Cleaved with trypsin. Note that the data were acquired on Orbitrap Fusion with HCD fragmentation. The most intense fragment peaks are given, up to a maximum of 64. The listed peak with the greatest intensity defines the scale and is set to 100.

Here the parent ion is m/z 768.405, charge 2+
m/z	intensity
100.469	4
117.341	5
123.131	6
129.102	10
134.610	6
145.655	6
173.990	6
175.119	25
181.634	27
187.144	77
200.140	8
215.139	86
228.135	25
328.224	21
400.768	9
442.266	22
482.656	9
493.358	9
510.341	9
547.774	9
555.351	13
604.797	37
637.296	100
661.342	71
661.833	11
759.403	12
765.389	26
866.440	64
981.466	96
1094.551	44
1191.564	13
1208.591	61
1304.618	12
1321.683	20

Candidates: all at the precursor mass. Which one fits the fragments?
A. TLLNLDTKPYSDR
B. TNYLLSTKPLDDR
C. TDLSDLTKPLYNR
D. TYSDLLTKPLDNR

Answer: A, TLLNLDTKPYSDR.

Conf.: 0.99
Fragment annotation: 175.119 is y1, 187.144 is a2, 200.140 is internal LN-CO, 215.139 is b2, 228.135 is internal LN, 328.224 is b3, 442.266 is b4, 547.774 is y9++, 555.351 is b5, 604.797 is y10++, 637.296 is y5, 661.342 is y11++, 759.403 is parent-H2O++, 765.389 is y6, 866.440 is y7, 981.466 is y8, 1094.551 is y9, 1191.564 is y10-NH3, 1208.591 is y10, 1321.683 is y11